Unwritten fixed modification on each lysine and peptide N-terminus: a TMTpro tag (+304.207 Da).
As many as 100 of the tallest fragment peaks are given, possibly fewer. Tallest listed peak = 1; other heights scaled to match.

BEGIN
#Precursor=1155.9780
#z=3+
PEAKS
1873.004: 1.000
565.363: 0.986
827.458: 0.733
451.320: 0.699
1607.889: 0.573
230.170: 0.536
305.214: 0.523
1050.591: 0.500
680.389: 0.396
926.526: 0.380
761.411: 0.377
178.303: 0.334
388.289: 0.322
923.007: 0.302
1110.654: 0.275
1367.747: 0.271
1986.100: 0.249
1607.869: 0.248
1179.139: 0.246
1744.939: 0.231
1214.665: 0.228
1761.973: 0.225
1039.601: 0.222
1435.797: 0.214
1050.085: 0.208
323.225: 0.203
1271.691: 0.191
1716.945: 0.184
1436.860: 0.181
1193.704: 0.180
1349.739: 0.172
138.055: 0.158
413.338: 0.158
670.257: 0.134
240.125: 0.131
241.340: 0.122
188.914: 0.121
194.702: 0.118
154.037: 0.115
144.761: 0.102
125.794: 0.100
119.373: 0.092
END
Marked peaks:
m/z 451.320: y1+ +K
m/z 565.363: y2+ +N
m/z 680.389: y3+ +D
m/z 827.458: y4+ +F
m/z 926.526: y5+ +V
m/z 1039.601: y6+ +L
m/z 1110.654: y7+ +A
m/z 1367.747: y9+ +QE
m/z 761.411: b4+
m/z 1193.704: b5+ +K
m/z 1607.889: b9+
m/z 1744.939: b10+ +H
m/z 1873.004: b11+ +Q
m/z 1986.100: b12+ +L
m/z 1050.085: b13++ +I
m/z 1349.739: y9-H2O+
m/z 1716.945: a10+
m/z 305.214: intact tag
m/z 1050.591: b13++ M+1
Match: NNIDKLEGDHQLIQEALVFDNK 99%
Chemical formula: C135[13C]21H252N34[15N]6O47
Theoretical neutral mass: 3464.9085 Da
Error: +1.1 ppm
Taxon: Mus musculus
Measured neutral mass: 3464.912 Da
Residues whose order the peaks leave open: N1-D4, L6-D9, Q14-E15

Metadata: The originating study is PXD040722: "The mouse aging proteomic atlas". The analysed material came from Mus musculus. Enzyme: trypsin. The peptides were measured on Orbitrap Fusion Lumos.